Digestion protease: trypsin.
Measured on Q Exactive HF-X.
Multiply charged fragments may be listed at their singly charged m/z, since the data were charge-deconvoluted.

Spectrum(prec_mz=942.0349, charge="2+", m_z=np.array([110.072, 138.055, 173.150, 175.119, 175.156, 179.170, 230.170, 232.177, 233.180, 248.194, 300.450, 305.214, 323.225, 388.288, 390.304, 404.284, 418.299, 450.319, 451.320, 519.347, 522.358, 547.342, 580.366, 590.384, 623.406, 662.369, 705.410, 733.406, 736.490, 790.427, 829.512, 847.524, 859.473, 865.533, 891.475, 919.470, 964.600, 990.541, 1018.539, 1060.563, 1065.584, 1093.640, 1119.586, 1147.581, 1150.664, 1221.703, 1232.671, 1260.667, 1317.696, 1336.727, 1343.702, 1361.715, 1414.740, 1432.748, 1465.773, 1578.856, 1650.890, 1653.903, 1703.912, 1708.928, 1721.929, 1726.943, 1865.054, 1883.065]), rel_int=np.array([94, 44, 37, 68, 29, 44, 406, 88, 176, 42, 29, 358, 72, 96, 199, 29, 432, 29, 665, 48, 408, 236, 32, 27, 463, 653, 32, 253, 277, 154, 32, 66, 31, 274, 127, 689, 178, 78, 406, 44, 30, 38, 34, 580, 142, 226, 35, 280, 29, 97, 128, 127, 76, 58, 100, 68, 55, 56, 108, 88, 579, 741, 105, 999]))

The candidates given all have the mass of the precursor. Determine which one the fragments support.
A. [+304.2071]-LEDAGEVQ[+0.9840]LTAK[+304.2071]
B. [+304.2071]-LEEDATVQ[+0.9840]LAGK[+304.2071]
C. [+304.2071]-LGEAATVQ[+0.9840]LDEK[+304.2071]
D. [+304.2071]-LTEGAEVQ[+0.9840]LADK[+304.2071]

Answer A: [+304.2071]-LEDAGEVQ[+0.9840]LTAK[+304.2071].

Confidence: very high, 99%
Ions assigned: [(305.21, "cleaved tag"), (390.30, "a1"), (418.30, "b1"), (451.32, "y1"), (519.35, "a2"), (522.36, "y2"), (547.34, "b2"), (623.41, "y3"), (662.37, "b3"), (705.41, "a4"), (733.41, "b4"), (736.49, "y4"), (790.43, "b5"), (847.52, "y5-18"), (865.53, "y5"), (891.48, "a6"), (919.47, "b6"), (964.60, "y6"), (990.54, "a7"), (1018.54, "b7"), (1093.64, "y7"), (1119.59, "a8"), (1147.58, "b8"), (1150.66, "y8"), (1221.70, "y9"), (1232.67, "a9"), (1260.67, "b9"), (1336.73, "y10"), (1343.70, "b10-18"), (1361.72, "b10"), (1414.74, "b11-18"), (1432.75, "b11"), (1465.77, "y11"), (1883.07, "p")]